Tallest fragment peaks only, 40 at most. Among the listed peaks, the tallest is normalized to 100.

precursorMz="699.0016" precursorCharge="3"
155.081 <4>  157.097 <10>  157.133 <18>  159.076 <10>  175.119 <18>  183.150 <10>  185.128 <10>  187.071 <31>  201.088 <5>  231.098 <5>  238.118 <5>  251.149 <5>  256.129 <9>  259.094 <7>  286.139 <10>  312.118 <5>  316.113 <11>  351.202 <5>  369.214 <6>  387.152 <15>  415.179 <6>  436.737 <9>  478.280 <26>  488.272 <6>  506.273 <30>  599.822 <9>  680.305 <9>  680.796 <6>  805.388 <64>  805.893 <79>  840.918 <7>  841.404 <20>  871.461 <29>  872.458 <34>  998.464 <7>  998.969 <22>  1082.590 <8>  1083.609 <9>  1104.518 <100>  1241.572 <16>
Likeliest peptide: VGEEAPGTLHPC(cam)EVMIAER
Probability correct: 90%
Alternative assignments: none found
PTMs: carbamidomethylation on C12 | Calculated mass: 2093.9874 Da | Explained intensity: 58% | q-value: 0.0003 | From protein: S1 motif domain-containing protein (PA5201, Q9HTY8) | Species: Pseudomonas aeruginosa | Precursor neutral mass: 2093.983 Da | Order not shown by the fragments: P6-L9, P11-E18
Assigned peaks: b2 = 157.097 | y1 = 175.119 | int(PGT-H2O) = 238.118 | int(PGT) = 256.129 | b3 = 286.139 | int(GEE) = 316.113 | int(PGTL) = 369.214 | int(GEEA) = 387.152 | b4 = 415.179 | int(PGTLH) = 506.273 | b13-H2O 2+ = 680.305 | y14 2+ = 805.388 | y14 2+ isotope = 805.893 | y15 2+ = 840.918 | y18 2+ = 998.464 | y9 = 1104.518 | y10 = 1241.572

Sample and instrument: Organism: Pseudomonas aeruginosa PAO1. Conditions of this sample: material: cells; medium: M9 minimal medium; time: 16 h (mid-log phase). Protein digestion was performed with trypsin. Instrument of acquisition: Q Exactive.